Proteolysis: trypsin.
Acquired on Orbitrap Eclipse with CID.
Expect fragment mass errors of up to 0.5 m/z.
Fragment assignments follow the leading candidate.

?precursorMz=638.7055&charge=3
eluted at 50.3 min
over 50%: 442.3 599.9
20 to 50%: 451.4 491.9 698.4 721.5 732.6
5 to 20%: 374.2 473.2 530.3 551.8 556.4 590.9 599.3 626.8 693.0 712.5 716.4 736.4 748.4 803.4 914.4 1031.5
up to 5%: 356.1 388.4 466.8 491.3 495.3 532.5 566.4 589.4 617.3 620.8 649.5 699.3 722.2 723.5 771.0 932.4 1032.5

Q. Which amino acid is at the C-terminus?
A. K, lysine.

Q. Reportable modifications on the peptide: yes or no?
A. Yes, namely acetylation on the N-terminus, a TMTpro tag on K11 and a TMTpro tag on K12.

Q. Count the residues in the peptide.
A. Peptide length = 12 residues.

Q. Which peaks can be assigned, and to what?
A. 356.1 is b3-H2O | 374.2 is b3 | 442.3 is y2++ | 451.4 is y1 | 466.8 is b9++ | 473.2 is b4 | 491.9 is y3++ | 530.3 is b5 | 556.4 is y4++ | 599.3 is b6-H2O | 599.9 is y5++ | 617.3 is b6 | 649.5 is y6++ | 693.0 is y7++ | 698.4 is b7-H2O | 699.3 is b7-H2O isotope | 712.5 is y8-H2O++ | 716.4 is b7 | 721.5 is y8++ | 723.5 is b11-H2O++ | 732.6 is b11++ | 771.0 is y9++ | 803.4 is b8 | 914.4 is b9-H2O | 932.4 is b9 | 1031.5 is b10 | 1032.5 is b10 isotope

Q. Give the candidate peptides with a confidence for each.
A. [+42.0106]-TTEVGSVSEVK[+304.2071]K[+304.2071] (confidence 0.99)

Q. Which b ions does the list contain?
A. b3, b4, b5, b6, b7, b8, b9, b10 and b11.